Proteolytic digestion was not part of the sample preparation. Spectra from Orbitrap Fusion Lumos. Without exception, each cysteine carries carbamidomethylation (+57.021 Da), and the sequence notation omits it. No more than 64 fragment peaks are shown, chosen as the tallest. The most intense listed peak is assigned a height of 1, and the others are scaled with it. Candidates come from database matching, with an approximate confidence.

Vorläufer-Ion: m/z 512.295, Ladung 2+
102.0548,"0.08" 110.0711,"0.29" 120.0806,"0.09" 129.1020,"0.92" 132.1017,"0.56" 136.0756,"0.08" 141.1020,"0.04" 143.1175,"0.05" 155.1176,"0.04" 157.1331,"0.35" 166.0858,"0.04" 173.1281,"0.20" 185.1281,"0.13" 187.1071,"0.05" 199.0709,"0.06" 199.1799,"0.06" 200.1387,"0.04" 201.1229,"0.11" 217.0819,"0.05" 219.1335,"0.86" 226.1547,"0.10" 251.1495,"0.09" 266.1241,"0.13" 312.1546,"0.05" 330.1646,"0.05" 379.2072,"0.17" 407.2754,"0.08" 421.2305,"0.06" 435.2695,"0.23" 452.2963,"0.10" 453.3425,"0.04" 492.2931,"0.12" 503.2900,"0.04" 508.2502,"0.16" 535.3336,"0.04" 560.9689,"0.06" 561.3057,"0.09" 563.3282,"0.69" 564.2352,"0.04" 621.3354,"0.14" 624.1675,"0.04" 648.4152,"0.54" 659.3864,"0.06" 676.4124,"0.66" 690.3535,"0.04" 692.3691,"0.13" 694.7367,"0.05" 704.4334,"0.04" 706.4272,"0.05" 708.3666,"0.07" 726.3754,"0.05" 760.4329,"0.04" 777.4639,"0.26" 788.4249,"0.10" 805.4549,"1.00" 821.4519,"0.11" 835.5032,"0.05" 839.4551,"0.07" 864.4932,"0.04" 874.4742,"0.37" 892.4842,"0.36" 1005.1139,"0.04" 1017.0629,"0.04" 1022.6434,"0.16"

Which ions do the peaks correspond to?
132.1017 y1 +L, 219.1335 y2 +S, 726.3754 y6, 839.4551 y7 +L, 185.1281 b2 +AL, 435.2695 b4 +LH, 563.3282 b5 +Q, 676.4124 b6 +L, 805.4549 b7 +E, 892.4842 b8 +S, 201.1229 y2-H2O, 330.1646 y3-H2O, 708.3666 y6-H2O, 821.4519 y7-H2O, 659.3864 b6-NH3, 788.4249 b7-NH3, 874.4742 b8-H2O, 157.1331 a2, 407.2754 a4, 535.3336 a5, 648.4152 a6, 777.4639 a7, 864.4932 a8, 503.2900 prec-H2O^2, 199.0709 internal ES-H2O, 217.0819 internal ES, 251.1495 internal LH, 266.1241 internal HQ, 379.2072 internal LHQ, 492.2931 internal LLHQ, 508.2502 internal HQLE, 102.0548 Imm-E, 110.0711 Imm-H

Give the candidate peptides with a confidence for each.
ALLHQLESL
P(correct): 99%

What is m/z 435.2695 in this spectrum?
The annotation at m/z 435.2695 is b4, which stands for the first 4 residues (ALLH), charge 1+.